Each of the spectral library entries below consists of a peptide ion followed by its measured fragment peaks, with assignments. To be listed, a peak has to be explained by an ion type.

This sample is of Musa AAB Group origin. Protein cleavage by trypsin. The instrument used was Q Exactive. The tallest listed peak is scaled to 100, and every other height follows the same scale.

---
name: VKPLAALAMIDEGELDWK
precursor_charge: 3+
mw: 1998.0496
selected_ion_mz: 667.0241
mz: [147.112, 159.091, 201.123, 211.144, 228.171, 229.117, 245.077, 282.180, 333.192, 353.218, 360.157, 382.753, 431.143, 448.220, 466.303, 537.338, 561.303, 580.383, 690.345, 693.459, 747.370, 764.511, 876.420, 895.541, 991.430, 1104.526, 1235.550]
height: [12, 13, 10, 21, 13, 20, 5, 11, 62, 22, 6, 7, 8, 29, 21, 22, 25, 25, 8, 32, 42, 52, 30, 49, 100, 26, 12]
ion: ["y1", "imm(W)", "internal ID-CO", "b2-NH3", "b2", "internal ID", "internal DE", "b6-NH3^2+", "y2", "internal PLAA", "internal MID", "b8^2+", "internal DEGE", "y3", "internal PLAAL", "internal PLAALA", "y4", "b6", "y5", "b7", "y6", "b8", "y7", "b9", "y8", "y9", "y10"]
Confidence in the match: very strong, 99%

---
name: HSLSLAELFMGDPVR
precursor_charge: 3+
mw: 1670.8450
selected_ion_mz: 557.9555
mz: [120.081, 197.128, 225.098, 354.215, 371.239, 425.215, 520.289, 543.287, 609.337, 674.330, 720.370, 738.376, 821.398, 851.451]
height: [61, 4, 4, 7, 100, 8, 6, 46, 21, 55, 7, 50, 25, 8]
ion: ["imm(F)", "internal PV", "b2", "y3-NH3", "y3", "b4", "b5-H2O", "y5", "b6", "y6", "b7-H2O", "b7", "y7", "b8"]
Confidence in the match: very strong, 99%

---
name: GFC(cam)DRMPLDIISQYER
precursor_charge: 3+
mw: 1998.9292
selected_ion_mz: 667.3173
mz: [158.092, 173.129, 175.118, 177.101, 201.122, 205.097, 326.171, 467.225, 595.287, 636.251, 682.315, 767.296, 795.394, 818.420, 1023.519, 1092.456]
height: [4, 4, 32, 23, 19, 5, 8, 7, 19, 7, 100, 10, 37, 6, 18, 49]
ion: ["y1-NH3", "internal IS-CO", "y1", "a2", "internal IS", "b2", "internal PLD", "y3", "y4", "b5", "y5", "b6", "y6", "y13^2+", "y8", "b9"]
Confidence in the match: very strong, 99%

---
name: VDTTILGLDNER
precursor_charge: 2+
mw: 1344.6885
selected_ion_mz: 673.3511
mz: [175.118, 203.102, 300.119, 318.129, 399.187, 417.198, 418.203, 431.213, 502.284, 512.270, 530.280, 533.234, 646.316, 703.336, 816.419, 929.502, 1030.554, 1131.606]
height: [22, 4, 11, 3, 27, 8, 21, 8, 5, 16, 10, 15, 12, 100, 94, 23, 9, 6]
ion: ["y1", "internal TT", "internal DTT-H2O", "internal DTT", "b4-H2O", "b4", "y3", "internal DTTI", "a5", "b5-H2O", "b5", "y4", "y5", "y6", "y7", "y8", "y9", "y10"]
Confidence in the match: very strong, 99%

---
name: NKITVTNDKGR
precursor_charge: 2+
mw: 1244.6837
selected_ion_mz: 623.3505
mz: [175.119, 225.137, 226.119, 243.145, 339.202, 356.228, 360.234, 457.278, 614.832, 690.348, 789.409, 890.455, 1003.547]
height: [8, 7, 41, 62, 5, 50, 20, 7, 9, 27, 21, 100, 54]
ion: ["y1", "b2-H2O", "b2-NH3", "b2", "b3-NH3", "b3", "y3", "b4", "prec-NH3^2+", "y6", "y7", "y8", "y9"]
Confidence in the match: very strong, 99%

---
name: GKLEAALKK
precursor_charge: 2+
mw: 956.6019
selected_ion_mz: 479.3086
mz: [84.080, 86.097, 102.055, 129.102, 147.112, 169.097, 186.123, 256.165, 272.125, 281.199, 299.207, 385.210, 428.251, 459.327, 470.300, 530.364, 659.407, 683.408, 772.493, 811.503]
height: [25, 11, 1, 100, 21, 7, 45, 1, 1, 5, 6, 3, 1, 1, 3, 4, 11, 3, 17, 3]
ion: ["imm(K-NH3)", "imm(L/I)", "imm(E)", "y1-H2O", "y1", "b2-NH3", "b2", "internal AAL", "internal EAA", "b3-H2O", "b3", "internal LEAA", "b4", "y4", "prec-H2O^2+", "y5", "y6", "b7", "y7", "b8"]
Confidence in the match: very strong, 99%